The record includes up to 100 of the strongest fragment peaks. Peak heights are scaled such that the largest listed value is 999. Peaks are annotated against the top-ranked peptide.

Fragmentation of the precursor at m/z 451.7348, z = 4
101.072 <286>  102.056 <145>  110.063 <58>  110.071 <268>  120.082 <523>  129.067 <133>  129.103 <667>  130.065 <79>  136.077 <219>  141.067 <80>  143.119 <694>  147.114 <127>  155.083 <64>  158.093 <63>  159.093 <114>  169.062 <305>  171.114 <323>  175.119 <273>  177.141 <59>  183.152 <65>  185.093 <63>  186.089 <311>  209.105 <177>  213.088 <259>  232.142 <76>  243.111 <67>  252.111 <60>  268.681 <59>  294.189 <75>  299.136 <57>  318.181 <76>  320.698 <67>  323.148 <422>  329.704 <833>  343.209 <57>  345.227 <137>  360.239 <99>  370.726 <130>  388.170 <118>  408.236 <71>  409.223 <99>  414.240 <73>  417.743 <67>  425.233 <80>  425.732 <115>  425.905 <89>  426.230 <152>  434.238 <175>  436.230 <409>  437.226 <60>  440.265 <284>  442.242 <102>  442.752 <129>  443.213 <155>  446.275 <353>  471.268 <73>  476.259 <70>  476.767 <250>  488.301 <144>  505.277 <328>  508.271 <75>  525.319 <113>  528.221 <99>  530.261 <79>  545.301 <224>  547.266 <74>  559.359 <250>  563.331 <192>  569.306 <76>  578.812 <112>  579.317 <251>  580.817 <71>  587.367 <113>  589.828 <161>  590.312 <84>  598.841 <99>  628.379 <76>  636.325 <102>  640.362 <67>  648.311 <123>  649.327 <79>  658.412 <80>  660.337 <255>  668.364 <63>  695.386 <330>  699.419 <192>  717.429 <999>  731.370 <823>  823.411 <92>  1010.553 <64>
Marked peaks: 147.114 = y1 +K, 525.319 = y4 +HQI, 370.726 = y6++ +SK, 476.767 = y8++ +PD, 318.181 = y8+++, 505.277 = y9++ +G, 578.812 = y10++ +F, 636.325 = y11++ +D, 209.105 = b2 +AH, 323.148 = b3 +N, 436.230 = b4 +I, 648.311 = b6 +PD, 129.103 = y1-H2O, 408.236 = a4, 101.072 = Imm-Q, 110.071 = Imm-H, 120.082 = Imm-F
Proposed peptide: AHNIPDFGPDSKHQIK
Assignment confidence: 0.99
PTMs: none; Theoretical neutral mass: 1802.9064 Da; Precursor mass error: +2.1 ppm; Explained intensity: 26%; Taxon: Acididesulfobacillus acetoxydans; Measured neutral mass: 1802.910 Da; Order taken from the database: A1-H2, P9-D10, S11-K12, H13-I15
Likely interfering peptide: GQGTLTLGR, charge 2, m/z 451.76; its peaks: 175.119 = y1, 186.089 = b2, 232.142 = y2, 243.111 = b3, 345.227 = y3, 446.275 = y4, 559.359 = y5, 717.429 = y7

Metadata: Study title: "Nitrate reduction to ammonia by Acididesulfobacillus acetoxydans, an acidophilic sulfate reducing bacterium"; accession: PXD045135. The sample originates from Acididesulfobacillus acetoxydans. Conditions of this sample: strain: DSM 29876; material: cells; medium: anoxic basal medium with glycerol and yeast extract; time: mid-exponential phase; treatment: sulfate as electron acceptor (20 mM sulfate). The protease used was trypsin. Fragment spectra were generated by HCD and measured on Orbitrap Exploris 480.